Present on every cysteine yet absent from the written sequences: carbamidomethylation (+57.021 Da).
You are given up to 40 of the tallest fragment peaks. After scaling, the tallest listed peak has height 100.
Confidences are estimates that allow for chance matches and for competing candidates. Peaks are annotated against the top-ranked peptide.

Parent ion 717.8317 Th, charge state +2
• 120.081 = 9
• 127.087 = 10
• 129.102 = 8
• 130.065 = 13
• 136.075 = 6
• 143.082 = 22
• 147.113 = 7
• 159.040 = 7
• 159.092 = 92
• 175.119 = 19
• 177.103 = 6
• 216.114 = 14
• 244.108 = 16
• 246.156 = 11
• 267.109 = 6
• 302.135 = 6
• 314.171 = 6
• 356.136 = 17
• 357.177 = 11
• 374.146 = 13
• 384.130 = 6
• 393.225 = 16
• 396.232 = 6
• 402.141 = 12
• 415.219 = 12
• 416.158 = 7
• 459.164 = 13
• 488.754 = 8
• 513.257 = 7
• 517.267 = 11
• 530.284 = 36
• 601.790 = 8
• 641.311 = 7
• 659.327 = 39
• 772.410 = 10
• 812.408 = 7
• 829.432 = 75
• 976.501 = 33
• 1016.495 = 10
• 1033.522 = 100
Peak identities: 1033.52 -> y9+ | 159.09 -> Imm-W | 829.43 -> y7+ | 659.33 -> y5+ | 530.28 -> y4+ | 976.50 -> y8+ | 175.12 -> y1+ | 393.23 -> y3+ | 244.11 -> internal GW | 216.11 -> internal GW-CO | 459.16 -> b4+ | 374.15 -> a3+ | 415.22 -> y7++ | 402.14 -> b3+ | 246.16 -> y2+ | 517.27 -> y9++ | 772.41 -> y6+ | 1016.50 -> y9-NH3+ | 120.08 -> Imm-F | 601.79 -> y10-NH3++ | 488.75 -> y8++ | 159.04 -> b1+ | 513.26 -> y4-NH3+ | 641.31 -> y5-H2O+ | 812.41 -> y7-NH3+ | 384.13 -> b3-H2O+ | 267.11 -> internal EH
Top candidate: (carb)-DGWGFGIEHFAR, secure
Monoisotopic mass: 1433.6476 Da | Intensity explained: 83% | Organism: Homo sapiens | Neutral mass: 1433.649 Da | Order not shown by the fragments: G2-W3

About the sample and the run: Sample: Homo sapiens. The sample: clinical group: histologically normal; time: adult; material: CD4+ T cells; extract: basic reversed-phase peptide fractionation; method: basic reversed-phase fractionation, LTQ Orbitrap Elite; fraction: 18. Fragmentation = HCD.